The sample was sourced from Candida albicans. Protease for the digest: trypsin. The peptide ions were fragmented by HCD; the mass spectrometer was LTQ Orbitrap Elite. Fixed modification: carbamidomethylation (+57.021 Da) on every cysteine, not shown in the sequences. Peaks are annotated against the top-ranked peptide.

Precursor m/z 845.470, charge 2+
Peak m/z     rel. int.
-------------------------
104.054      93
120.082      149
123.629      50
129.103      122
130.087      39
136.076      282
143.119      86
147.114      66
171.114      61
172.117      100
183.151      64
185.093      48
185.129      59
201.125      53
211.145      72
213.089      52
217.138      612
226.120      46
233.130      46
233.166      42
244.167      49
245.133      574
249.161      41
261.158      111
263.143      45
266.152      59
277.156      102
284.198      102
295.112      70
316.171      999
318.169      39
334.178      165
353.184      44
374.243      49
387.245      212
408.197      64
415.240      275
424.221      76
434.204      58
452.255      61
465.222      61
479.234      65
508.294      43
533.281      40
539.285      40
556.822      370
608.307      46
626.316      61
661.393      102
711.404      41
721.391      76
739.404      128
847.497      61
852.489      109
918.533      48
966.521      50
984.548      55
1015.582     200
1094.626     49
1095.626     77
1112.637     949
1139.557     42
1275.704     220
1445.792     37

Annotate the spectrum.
{"147.114": "y1+ +K", "261.158": "y2+ +N", "374.243": "y3+ +L", "661.393": "y6+ +SSI", "847.497": "y8+ +SV", "918.533": "y9+ +A", "1015.582": "y10+ +P", "508.294": "y10++", "1112.637": "y11+ +P", "556.822": "y11++", "1275.704": "y12+ +Y", "245.133": "b2+ +MI", "316.171": "b3+ +A", "415.240": "b4+ +V", "129.103": "y1-H2O+", "130.087": "y1-NH3+", "1094.626": "y11-H2O+", "217.138": "a2+", "387.245": "a4+", "143.119": "int AV-CO", "171.114": "int AV", "185.129": "int IA", "201.125": "int SI", "263.143": "int VY", "266.152": "int PPA", "284.198": "int IAV", "334.178": "int AVY", "353.184": "int PPAS", "452.255": "int PPASV", "539.285": "int PPASVS", "104.054": "immonium M", "136.076": "immonium Y"}

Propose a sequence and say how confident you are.
#1 MIAVYPPASVSSILNK - 99%